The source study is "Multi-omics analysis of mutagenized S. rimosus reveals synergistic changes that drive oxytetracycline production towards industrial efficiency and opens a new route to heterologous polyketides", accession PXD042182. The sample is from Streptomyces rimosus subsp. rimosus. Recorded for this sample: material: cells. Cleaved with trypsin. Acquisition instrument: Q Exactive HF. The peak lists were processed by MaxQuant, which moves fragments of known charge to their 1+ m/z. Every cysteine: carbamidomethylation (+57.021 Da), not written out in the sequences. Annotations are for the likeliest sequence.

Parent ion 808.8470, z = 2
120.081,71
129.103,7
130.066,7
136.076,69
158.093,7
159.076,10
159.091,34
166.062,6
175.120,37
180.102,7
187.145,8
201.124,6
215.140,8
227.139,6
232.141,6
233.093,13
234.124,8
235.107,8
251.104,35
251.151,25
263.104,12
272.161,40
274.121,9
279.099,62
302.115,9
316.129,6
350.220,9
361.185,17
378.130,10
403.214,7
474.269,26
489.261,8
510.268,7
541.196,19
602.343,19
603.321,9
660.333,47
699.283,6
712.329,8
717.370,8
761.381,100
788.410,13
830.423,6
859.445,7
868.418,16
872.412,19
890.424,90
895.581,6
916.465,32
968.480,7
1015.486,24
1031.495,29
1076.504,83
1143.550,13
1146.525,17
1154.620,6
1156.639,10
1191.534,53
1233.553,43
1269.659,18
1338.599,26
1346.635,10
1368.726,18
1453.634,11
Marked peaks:
| m/z | ion |
|---|---|
| 120.081 | imm(F) |
| 136.076 | imm(Y) |
| 158.093 | y1-NH3 |
| 159.076 | internal-TG |
| 159.091 | imm(W) |
| 175.120 | y1 |
| 235.107 | internal-DF-CO |
| 251.104 | a2 |
| 263.104 | internal-DF |
| 274.121 | internal-DW-CO |
| 279.099 | b2 |
| 302.115 | internal-DW |
| 316.129 | internal-WE |
| 361.185 | y3 |
| 378.130 | internal-DFD |
| 474.269 | y4 |
| 541.196 | b4 |
| 660.333 | y6 |
| 761.381 | y7 |
| 872.412 | y8-H2O |
| 890.424 | y8 |
| 1076.504 | y9 |
| 1191.534 | y10 |
| 1338.599 | y11 |
| 1453.634 | y12 |
Peptide call: YDFDWETGELGER
Certainty: confident, 99%
Chemical formula: C72H97N17O26 | Calculated mass: 1615.6791 Da | Mass error: +0.2 ppm | Intensity explained: 63% | Residues whose order the peaks leave open: G8-E9, G11-E12